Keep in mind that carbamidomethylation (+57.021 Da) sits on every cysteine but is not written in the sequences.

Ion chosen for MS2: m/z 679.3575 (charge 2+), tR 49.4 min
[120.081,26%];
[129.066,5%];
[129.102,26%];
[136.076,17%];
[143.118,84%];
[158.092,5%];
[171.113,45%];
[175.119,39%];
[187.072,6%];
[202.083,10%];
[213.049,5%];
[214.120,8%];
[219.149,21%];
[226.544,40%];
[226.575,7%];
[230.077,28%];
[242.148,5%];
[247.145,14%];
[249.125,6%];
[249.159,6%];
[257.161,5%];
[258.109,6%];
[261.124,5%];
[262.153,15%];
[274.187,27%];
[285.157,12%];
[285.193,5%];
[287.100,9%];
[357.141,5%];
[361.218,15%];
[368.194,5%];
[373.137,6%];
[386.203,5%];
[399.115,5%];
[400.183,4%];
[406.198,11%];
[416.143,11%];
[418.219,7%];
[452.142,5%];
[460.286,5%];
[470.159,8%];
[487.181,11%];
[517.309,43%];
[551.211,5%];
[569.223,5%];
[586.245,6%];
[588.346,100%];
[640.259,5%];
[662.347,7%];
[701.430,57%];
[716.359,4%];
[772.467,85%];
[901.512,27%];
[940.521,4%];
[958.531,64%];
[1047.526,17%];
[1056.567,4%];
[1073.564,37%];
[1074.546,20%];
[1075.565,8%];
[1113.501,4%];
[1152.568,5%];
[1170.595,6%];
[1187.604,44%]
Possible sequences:
#1 AVNDGEAIAGVVSR	99%
Modifications: none
Formula: C56H96N18O21
Theoretical neutral mass: 1356.6997 Da
Precursor error: +0.5 ppm
Share of listed intensity explained: 70%
Bond coverage: 12 of 13
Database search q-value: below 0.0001
Source protein: Periplasmic component of amino acid ABC-type transporter/signal transduction system (Ferpe_1881, H9UEI7)
Organism: Fervidobacterium pennivorans
Annotated peaks:
internal AG: 129.07
a2: 143.12
y1-17: 158.09
b2: 171.11
y1: 175.12
internal GE: 187.07
internal ND-28: 202.08
internal VN: 214.12
internal ND: 230.08
internal IAG: 242.15
a3: 257.16
internal GEA: 258.11
y2: 262.15
b3: 285.16
internal NDG: 287.10
y3: 361.22
internal DGEA: 373.14
b4: 400.18
internal NDGE: 416.14
y4: 460.29
y5: 517.31
b6-17: 569.22
b6: 586.25
y6: 588.35
b7-17: 640.26
y7: 701.43
y8: 772.47
y9: 901.51
y10-18: 940.52
y10: 958.53
y11: 1073.56
y12: 1187.60

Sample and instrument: The sample was sourced from Fervidobacterium pennivorans DSM 9078. Sample details: strain: DSM 9078; genome: CP003260. Protein digestion was performed with trypsin. Note that the instrument was Orbitrap Exploris 480.